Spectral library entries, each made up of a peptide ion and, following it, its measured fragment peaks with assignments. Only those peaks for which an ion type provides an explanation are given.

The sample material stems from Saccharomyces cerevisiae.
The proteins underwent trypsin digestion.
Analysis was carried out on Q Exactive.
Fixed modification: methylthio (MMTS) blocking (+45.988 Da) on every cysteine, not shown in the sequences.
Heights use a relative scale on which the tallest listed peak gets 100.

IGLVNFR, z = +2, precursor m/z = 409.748
72.081 13 Imm-V
86.097 100 Imm-L/I
120.081 11 Imm-F
143.118 7 a2
158.092 1 y1-NH3
171.112 4 b2
175.118 5 y1
436.230 6 y3
535.299 8 y4
648.379 8 y5
705.401 21 y6
Reliability: secure, 99%

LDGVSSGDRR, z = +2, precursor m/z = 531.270
86.097 27 Imm-L/I
112.087 8 Imm-R-NH3
129.102 15 GV-CO internal
157.097 4 GV internal
175.119 32 y1
201.123 9 a2
229.117 13 b2
244.128 5 GVS internal
286.138 34 b3
313.208 10 y2-H2O
314.189 5 y2-NH3
331.219 49 y2
339.170 3 y6++
347.118 6 SSGD internal
357.212 16 a4
385.206 7 b4
408.208 2 y8-H2O++
417.213 100 y8++
474.727 9 y9++
522.264 9 parent-H2O++
522.760 6 parent-NH3++
573.268 4 y5-NH3
590.300 3 y5
659.313 9 y6-H2O
660.305 27 y6-NH3
677.328 14 y6
731.318 9 b8
816.393 9 y8-NH3
833.412 2 y8
887.413 2 b9
888.419 3 b9 13C
931.410 5 y9-NH3
Reliability: secure, 99%